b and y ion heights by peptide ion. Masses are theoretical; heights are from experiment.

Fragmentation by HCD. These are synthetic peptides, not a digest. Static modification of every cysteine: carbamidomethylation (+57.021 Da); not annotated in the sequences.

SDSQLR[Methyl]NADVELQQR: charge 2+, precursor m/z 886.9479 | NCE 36
[175.119 180] "y1"
[203.066 50] "b2"
[418.157 40] "b4"
[544.320 210] "y4"
[673.363 30] "y5"
[772.431 360] "y6"
[785.918 810] "y13(2+)"
[886.438 270] "b8"
[887.458 1000] "y7"
[958.495 130] "y8"
[1001.465 380] "b9"
[1072.538 200] "y9"
[1229.576 220] "b11"
[1342.660 40] "b12"
[1470.718 50] "b13"

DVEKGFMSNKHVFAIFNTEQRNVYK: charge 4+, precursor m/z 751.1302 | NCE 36
[147.113 1000] "y1"
[215.103 852] "b2"
[310.176 784] "y2"
[344.145 162] "b3"
[404.227 149] "y6(2+)"
[409.245 54] "y3"
[458.227 41] "b12(3+)"
[472.240 68] "b4"
[507.250 41] "b13(3+)"
[519.272 95] "y8(2+)"
[529.262 149] "b5"
[576.294 95] "y9(2+)"
[622.660 189] "y15(3+)"
[637.303 162] "b11(2+)"
[649.828 162] "y10(2+)"
[665.358 108] "y16(3+)"
[676.330 135] "b6"
[679.389 95] "y5"
[686.838 189] "b12(2+)"
[689.344 68] "b18(3+)"
[703.373 27] "y17(3+)"
[706.370 122] "y11(2+)"
[732.383 68] "y18(3+)"
[741.889 162] "y12(2+)"
[760.372 81] "b13(2+)"
[776.064 68] "y19(3+)"
[795.890 162] "b14(2+)"
[807.447 230] "y6"
[815.423 419] "y13(2+)"
[844.094 135] "y21(3+)"
[852.432 122] "b15(2+)"
[864.957 257] "y14(2+)"
[929.806 54] "y23(3+)"
[933.487 176] "y15(2+)"
[936.490 122] "y7"
[1008.445 54] "b9"
[1037.537 176] "y8"
[1098.071 68] "y18(2+)"
[1136.541 108] "b10"
[1151.580 216] "y9"
[1298.649 149] "y10"

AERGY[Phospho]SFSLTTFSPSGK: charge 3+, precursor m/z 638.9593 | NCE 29
[147.113 60] "y1"
[204.134 60] "y2"
[291.166 30] "y3"
[357.188 20] "b3"
[388.219 590] "y4"
[412.711 30] "y8(2+)"
[446.173 20] "b7(2+)"
[475.251 490] "y5"
[489.689 190] "b8(2+)"
[546.232 30] "b9(2+)"
[596.755 200] "b10(2+)"
[622.320 800] "y6"
[657.239 70] "b5"
[723.367 880] "y7"
[744.271 170] "b6"
[824.415 1000] "y8"
[857.895 20] "y15(2+)"
[891.340 330] "b7"
[937.499 160] "y9"
[978.372 400] "b8"
[1024.531 90] "y10"
[1091.456 160] "b9"

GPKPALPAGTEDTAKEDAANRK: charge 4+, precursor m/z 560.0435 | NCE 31
[147.113 110] "y1"
[155.081 30] "b2"
[280.169 70] "y5(2+)"
[282.679 50] "b6(2+)"
[283.176 80] "b3"
[331.205 390] "b7(2+)"
[337.683 20] "y6(2+)"
[366.724 80] "b8(2+)"
[395.235 90] "b9(2+)"
[402.204 40] "y7(2+)"
[417.257 50] "y3"
[445.758 40] "b10(2+)"
[449.888 20] "y12(3+)"
[451.266 50] "b5"
[466.251 50] "y8(2+)"
[483.571 80] "y13(3+)"
[488.294 70] "y4"
[501.770 90] "y9(2+)"
[502.578 70] "y14(3+)"
[552.294 220] "y10(2+)"
[558.608 250] "y16(3+)"
[559.331 90] "y5"
[564.350 1000] "b6"
[609.807 450] "y11(2+)"
[674.329 410] "y12(2+)"
[724.852 180] "y13(2+)"
[732.440 170] "b8"
[753.363 620] "y14(2+)"
[788.882 290] "y15(2+)"
[803.401 130] "y7"
[837.408 100] "y16(2+)"
[839.918 20] "b17(2+)"
[890.509 20] "b10"
[931.496 40] "y8"
[1002.533 20] "y9"

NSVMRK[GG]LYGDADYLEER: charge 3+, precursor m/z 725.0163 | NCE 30
[175.119 140] "y1"
[202.082 320] "b2"
[301.151 230] "b3"
[304.162 250] "y2"
[355.179 20] "y5(2+)"
[412.693 10] "y6(2+)"
[415.719 50] "b6(2+)"
[432.191 10] "b4"
[433.204 180] "y3"
[472.261 60] "b7(2+)"
[546.288 290] "y4"
[553.792 60] "b8(2+)"
[582.303 20] "b9(2+)"
[588.292 80] "b5"
[615.767 40] "y10(2+)"
[639.817 40] "b10(2+)"
[709.352 580] "y5"
[732.849 30] "b12(2+)"
[814.380 20] "b13(2+)"
[824.378 490] "y6"
[830.430 110] "b6"
[871.429 190] "y13(2+)"
[895.416 510] "y7"
[936.949 580] "y14(2+)"
[943.514 220] "b7"
[986.483 450] "y15(2+)"
[1010.443 280] "y8"
[1029.999 180] "y16(2+)"
[1067.464 1000] "y9"
[1106.578 40] "b8"
[1163.599 20] "b9"
[1230.527 460] "y10"
[1278.626 20] "b10"
[1343.611 20] "y11"

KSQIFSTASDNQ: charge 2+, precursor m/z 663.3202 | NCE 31
[147.076 510] "y1"
[216.134 170] "b2"
[261.119 240] "y2"
[344.193 250] "b3"
[457.277 790] "b4"
[463.178 180] "y4"
[534.215 90] "y5"
[604.345 860] "b5"
[691.377 310] "b6"
[792.425 430] "b7"
[863.462 840] "b8"
[950.494 400] "b9"
[1065.521 1000] "b10"
[1179.564 660] "b11"